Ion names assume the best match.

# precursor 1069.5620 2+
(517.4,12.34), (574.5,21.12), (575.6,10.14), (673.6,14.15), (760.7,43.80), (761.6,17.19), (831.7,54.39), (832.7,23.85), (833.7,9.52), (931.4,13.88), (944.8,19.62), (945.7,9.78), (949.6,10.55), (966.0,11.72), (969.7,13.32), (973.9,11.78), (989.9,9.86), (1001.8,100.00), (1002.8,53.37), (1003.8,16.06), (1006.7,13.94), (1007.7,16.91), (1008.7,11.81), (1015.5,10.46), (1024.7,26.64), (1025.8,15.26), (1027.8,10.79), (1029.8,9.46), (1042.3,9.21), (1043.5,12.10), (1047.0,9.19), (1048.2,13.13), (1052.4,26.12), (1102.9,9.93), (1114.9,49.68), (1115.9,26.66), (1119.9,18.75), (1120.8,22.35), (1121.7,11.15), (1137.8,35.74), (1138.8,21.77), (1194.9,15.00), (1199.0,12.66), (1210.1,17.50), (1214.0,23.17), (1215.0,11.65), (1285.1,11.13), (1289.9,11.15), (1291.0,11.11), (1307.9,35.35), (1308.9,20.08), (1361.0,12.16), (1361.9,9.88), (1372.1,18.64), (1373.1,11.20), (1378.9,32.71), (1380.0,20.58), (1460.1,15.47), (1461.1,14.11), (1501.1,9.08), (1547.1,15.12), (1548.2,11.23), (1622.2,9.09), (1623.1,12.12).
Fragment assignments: y4 (517.4), y5 (574.5), y5 isotope (575.6), y6 (673.6), y7 (760.7), y7 isotope (761.6), y8 (831.7), y8 isotope (832.7), y9 (944.8), y9 isotope (945.7), y10 (1001.8), y10 isotope (1002.8), b10-H2O (1006.7), b10-NH3 (1007.7), b10-NH3 isotope (1008.7), b10 (1024.7), b10 isotope (1025.8), y11 (1114.9), y11 isotope (1115.9), b11-H2O (1119.9), b11-NH3 (1120.8), b11-NH3 isotope (1121.7), b11 (1137.8), b11 isotope (1138.8), b12 (1194.9), y12 (1214.0), y12 isotope (1215.0), y13 (1285.1), b13-H2O (1289.9), b13-H2O isotope (1291.0), b13 (1307.9), b13 isotope (1308.9), b14-H2O (1361.0), y14 (1372.1), y14 isotope (1373.1), b14 (1378.9), b14 isotope (1380.0), y15 (1501.1)
Top hit: GNFATFESAVLGIASVGELQK, almost certain
Modifications: none | Molecular formula: C96H152N24O31 | Explained intensity: 73% | Backbone bonds with an ion: 12 of 20 | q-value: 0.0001 | Residues the ladder does not order: G1-F6, E18-K21

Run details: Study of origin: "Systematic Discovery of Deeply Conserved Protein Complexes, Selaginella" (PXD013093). Biological source: Selaginella moellendorffii. The sample: run type: fraction series; material: green tissue; extract: native protein extract, size exclusion chromatography; fraction: SEC fraction 20. Proteolytic enzyme: trypsin. Data acquired on Orbitrap Fusion Lumos. Low-resolution MS/MS; allow 0.5 m/z on fragment masses.